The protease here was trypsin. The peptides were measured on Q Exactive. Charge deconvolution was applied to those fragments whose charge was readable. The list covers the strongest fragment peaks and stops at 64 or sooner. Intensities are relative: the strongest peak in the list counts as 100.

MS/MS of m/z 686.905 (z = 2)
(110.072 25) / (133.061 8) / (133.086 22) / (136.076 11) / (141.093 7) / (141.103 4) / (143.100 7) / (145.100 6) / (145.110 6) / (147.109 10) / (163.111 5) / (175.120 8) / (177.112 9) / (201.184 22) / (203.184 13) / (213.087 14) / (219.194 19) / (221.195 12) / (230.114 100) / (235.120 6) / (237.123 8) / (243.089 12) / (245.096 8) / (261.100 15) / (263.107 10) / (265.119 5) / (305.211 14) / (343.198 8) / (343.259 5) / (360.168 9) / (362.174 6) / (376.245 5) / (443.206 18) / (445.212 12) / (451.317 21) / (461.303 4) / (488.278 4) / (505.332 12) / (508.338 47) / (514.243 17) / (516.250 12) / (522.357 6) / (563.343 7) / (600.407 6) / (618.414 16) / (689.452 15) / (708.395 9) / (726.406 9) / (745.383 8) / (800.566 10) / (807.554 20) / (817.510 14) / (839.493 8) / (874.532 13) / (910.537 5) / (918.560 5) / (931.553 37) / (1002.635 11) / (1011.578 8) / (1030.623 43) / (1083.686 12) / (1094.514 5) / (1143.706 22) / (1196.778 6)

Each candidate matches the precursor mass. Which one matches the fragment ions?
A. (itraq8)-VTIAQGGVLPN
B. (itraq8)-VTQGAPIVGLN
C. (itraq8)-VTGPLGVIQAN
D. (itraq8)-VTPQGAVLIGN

(A)

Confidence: almost certain
Explained peaks: 133.061 (y1), 230.114 (y2), 343.198 (y3), 505.332 (b2), 618.414 (b3), 689.452 (b4), 817.510 (b5), 874.532 (b6), 931.553 (b7), 1030.623 (b8), 1143.706 (b9), 213.087 (y2-NH3), 600.407 (b3-H2O), 305.211 (tag ion)